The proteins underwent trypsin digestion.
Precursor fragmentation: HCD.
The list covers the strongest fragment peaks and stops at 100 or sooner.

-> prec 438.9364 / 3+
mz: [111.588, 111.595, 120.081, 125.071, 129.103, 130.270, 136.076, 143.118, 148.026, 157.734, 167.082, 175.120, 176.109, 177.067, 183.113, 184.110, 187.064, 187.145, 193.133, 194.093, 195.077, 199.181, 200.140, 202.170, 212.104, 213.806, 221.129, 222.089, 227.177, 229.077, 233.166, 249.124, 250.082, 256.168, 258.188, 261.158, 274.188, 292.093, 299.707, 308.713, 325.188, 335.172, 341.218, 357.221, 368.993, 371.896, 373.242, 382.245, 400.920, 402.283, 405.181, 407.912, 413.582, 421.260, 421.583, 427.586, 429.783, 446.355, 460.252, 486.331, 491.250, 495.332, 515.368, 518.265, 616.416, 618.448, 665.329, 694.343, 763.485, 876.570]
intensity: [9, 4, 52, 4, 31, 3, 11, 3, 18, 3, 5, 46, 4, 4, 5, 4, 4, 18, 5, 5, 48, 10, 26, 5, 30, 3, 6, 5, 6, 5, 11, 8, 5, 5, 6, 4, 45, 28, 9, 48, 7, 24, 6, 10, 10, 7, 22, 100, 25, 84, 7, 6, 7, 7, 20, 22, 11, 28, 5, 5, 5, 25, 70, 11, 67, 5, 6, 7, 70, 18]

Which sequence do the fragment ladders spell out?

At charge 3+, a precursor m/z of 438.9364 gives a neutral mass of 1313.787 Da.

The y series is read from the C-terminus and starts from water plus a proton (19.018):
y1 175.120: +156.102 = R
y2 274.188: +99.068 = V
y3 402.283: +128.095 = K
y4 515.368: +113.085 = L/I
y5 616.416: +101.048 = T
y6 763.485: +147.069 = F
y7 876.570: +113.085 = L/I
Delta mass, final y ion to intact peptide (MH+): 438.22 = an open gap

Putting the steps together: {438.22}LFTLKVR. This is not a full sequence. I and L are not distinguished.

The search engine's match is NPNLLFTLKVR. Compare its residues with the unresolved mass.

438.22 Da is NPNL, whose residues add up to 438.223.
The peptide's calculated mass is 1313.782 Da.

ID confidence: 0.99
What each peak is:
382.245: y6++
402.283: y3
515.368: y4
763.485: y6
616.416: y5
120.081: immonium F
195.077: b2-NH3
308.713: y5++
175.120: y1
274.188: y2
212.104: b2
495.332: y8++
400.920: y10+++
373.242: y6-H2O++
876.570: y7
233.166: LF-CO internal
429.783: y7-H2O++
199.181: LL-CO internal
299.707: y5-H2O++
249.124: FT internal
325.188: PNL internal
258.188: y4++
227.177: LL internal
341.218: NLL internal
221.129: FT-CO internal
194.093: b2-H2O
193.133: y3-NH3++
261.158: LF internal
184.110: a2